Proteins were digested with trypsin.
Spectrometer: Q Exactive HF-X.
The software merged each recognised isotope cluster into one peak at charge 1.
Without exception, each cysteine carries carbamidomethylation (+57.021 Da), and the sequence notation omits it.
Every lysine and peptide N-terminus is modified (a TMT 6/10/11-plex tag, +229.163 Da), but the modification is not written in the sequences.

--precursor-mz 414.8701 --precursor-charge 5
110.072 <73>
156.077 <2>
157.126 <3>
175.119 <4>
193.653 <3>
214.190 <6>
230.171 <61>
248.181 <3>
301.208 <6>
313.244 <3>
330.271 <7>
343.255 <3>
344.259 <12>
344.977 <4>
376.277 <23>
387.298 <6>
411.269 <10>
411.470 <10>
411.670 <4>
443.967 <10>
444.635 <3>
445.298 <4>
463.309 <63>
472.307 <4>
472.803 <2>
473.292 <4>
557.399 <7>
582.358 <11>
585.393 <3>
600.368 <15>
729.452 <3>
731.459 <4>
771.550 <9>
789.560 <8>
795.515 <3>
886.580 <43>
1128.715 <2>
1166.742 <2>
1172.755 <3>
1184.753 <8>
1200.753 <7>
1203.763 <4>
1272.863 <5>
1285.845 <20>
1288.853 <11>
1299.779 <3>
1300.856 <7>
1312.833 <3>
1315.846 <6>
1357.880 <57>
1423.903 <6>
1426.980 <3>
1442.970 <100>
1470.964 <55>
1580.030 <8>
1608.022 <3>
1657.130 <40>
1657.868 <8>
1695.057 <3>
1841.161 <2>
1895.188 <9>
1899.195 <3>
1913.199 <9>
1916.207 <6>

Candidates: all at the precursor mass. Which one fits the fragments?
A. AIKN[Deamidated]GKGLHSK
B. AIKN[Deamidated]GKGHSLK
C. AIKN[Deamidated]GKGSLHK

Answer A: AIKN[Deamidated]GKGLHSK.

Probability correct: 99%
Peak identities:
110.072: imm H
230.171: whole tag
301.208: b1
376.277: y1
411.269: parent-H2O^5
411.470: parent-NH3^5
411.670: parent-NH3^5 iso1
445.298: y2-H2O
463.309: y2
472.307: b5^2
473.292: KN[Deamidated] internal
582.358: y3-H2O
585.393: GKGL internal
600.368: y3
771.550: b3
795.515: b9-H2O^2
886.580: b4
1166.742: y7-H2O
1184.753: y7
1272.863: a6
1299.779: y8
1300.856: b6
1357.880: b7
1442.970: a8
1470.964: b8
1580.030: a9
1608.022: b9
1695.057: b10